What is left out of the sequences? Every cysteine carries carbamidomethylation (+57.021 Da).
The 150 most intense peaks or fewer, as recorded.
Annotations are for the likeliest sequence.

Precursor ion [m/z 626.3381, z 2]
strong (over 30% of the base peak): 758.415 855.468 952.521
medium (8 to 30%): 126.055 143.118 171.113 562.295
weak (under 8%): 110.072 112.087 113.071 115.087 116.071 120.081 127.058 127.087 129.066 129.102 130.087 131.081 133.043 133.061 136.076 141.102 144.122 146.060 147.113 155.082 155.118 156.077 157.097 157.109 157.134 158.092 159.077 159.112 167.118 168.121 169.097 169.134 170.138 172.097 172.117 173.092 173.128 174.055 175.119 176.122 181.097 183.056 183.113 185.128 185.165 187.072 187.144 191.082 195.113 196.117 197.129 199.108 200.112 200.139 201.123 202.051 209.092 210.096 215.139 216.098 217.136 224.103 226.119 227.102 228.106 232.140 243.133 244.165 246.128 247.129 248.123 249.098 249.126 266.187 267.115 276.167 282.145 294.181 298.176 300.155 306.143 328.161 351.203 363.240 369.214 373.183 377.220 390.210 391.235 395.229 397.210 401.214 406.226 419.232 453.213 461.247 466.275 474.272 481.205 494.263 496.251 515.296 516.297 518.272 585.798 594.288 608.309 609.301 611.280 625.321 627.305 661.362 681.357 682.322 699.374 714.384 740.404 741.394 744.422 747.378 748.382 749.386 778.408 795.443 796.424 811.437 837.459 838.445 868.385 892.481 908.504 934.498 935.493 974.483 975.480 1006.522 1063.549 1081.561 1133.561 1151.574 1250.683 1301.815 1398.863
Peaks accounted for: 112.087: immonium R-NH3; 143.118: a2; 144.122: a2+i; 155.082: int(TA-H2O); 157.109: y1-H2O; 158.092: y1-NH3; 167.118: int(PP-CO); 168.121: int(PP-CO)+i; 169.134: int(PV-CO); 170.138: int(PV-CO)+i; 171.113: b2; 172.117: b2+i; 173.092: int(TA); 173.128: int(VT-CO); 175.119: y1; 176.122: y1+i; 183.113: int(VT-H2O); 195.113: int(PP); 196.117: int(PP)+i; 197.129: int(PV); 199.108: int(EP-CO); 200.112: int(EP-CO)+i; 201.123: int(VT); 209.092: int(EP-H2O); 210.096: int(EP-H2O)+i; 215.139: int(LE-CO); 216.098: int(NT); 227.102: int(EP); 228.106: int(EP)+i; 243.133: int(LE); 276.167: y2; 282.145: b3-H2O; 294.181: int(PPV); 298.176: int(PVT); 300.155: b3; 369.214: a4; 373.183: y3-NH3; 390.210: y3; 391.235: int(PPPV); 395.229: int(PPVT); 397.210: b4; 419.232: y8-H2O^2; 461.247: y4; 494.263: b5; 562.295: y5; 661.362: y6; 740.404: y7-H2O; 741.394: y7-NH3; 758.415: y7; 837.459: y8-H2O; 838.445: y8-NH3; 855.468: y8; 935.493: y9-NH3; 952.521: y9; 1063.549: y10-H2O; 1081.561: y10
First choice: GLEPPPVTANTR (0.99)
Formula: C54H90N16O18
Precursor mass error: -0.2 ppm
Precursor neutral mass: 1250.662 Da
Order taken from the database: G1-L2

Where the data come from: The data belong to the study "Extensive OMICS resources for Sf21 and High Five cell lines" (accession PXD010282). Species in the dataset: Spodoptera frugiperda and Trichoplusia ni. The sample: strain: Sf21; material: cells; extract: tryptic peptides, high pH reversed-phase prefractionated; method: MaxQuant Andromeda peak list, HCD FTMS. The protein sample was treated with trypsin for digestion. Fragment peaks have been charge-reduced to 1+ wherever their charge could be determined.